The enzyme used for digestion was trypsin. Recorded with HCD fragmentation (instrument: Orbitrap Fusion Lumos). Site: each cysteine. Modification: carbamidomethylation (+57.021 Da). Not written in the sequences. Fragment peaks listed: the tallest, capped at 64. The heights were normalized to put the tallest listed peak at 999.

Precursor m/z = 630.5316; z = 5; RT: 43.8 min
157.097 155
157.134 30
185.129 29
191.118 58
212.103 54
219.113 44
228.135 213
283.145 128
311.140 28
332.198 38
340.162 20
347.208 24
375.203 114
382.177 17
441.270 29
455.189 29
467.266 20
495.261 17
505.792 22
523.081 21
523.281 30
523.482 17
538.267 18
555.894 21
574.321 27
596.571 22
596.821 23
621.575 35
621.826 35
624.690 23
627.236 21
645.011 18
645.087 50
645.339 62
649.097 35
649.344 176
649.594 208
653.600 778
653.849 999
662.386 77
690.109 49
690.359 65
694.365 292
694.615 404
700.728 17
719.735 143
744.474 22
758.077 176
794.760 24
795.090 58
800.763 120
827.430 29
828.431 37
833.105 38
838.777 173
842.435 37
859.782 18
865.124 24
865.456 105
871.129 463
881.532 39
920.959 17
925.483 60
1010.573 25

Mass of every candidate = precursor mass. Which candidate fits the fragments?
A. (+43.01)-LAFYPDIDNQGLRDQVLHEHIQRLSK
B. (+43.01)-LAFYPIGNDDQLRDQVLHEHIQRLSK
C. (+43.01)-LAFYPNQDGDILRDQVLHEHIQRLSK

It's C: (+43.01)-LAFYPNQDGDILRDQVLHEHIQRLSK. Matches (b and y ions) = 14 for A, 14 for B and 19 for C.

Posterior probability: 0.85
Marked peaks:
157.097 → b1
228.135 → b2
340.162 → internal PNQ
347.208 → a3
375.203 → b3
382.177 → internal AFY
441.270 → y7++
455.189 → internal PNQD
505.792 → y8++
538.267 → b4
574.321 → y9++
624.690 → y15+++
627.236 → internal PNQDGD
662.386 → y16+++
700.728 → y17+++
719.735 → y18+++
744.474 → y6
758.077 → y19+++
800.763 → y20+++
838.777 → y21+++
871.129 → y22+++
881.532 → y7
925.483 → y23+++
1010.573 → y8